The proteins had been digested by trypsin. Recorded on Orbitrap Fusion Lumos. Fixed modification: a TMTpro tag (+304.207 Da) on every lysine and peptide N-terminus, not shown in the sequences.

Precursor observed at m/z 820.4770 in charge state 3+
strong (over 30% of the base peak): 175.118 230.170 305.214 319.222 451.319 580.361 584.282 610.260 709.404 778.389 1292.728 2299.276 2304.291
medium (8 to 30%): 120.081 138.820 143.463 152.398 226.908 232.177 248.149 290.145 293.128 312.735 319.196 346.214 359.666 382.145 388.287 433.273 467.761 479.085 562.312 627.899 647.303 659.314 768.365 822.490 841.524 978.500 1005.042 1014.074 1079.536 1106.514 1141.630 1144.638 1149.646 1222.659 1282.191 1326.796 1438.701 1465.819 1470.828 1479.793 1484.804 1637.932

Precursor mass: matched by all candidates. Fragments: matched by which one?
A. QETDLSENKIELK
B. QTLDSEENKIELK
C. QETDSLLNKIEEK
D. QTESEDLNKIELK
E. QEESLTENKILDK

Answer: C

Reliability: confident, 99%
Marked peaks:
ion	m/z
y1	451.319
y2	580.361
y3	709.404
y4	822.490
y5++	627.899
y9++	841.524
y12++	1014.074
b1	433.273
b2	562.312
b4	778.389
b6	978.500
b9	1637.932
b12++	1005.042
tag ion	305.214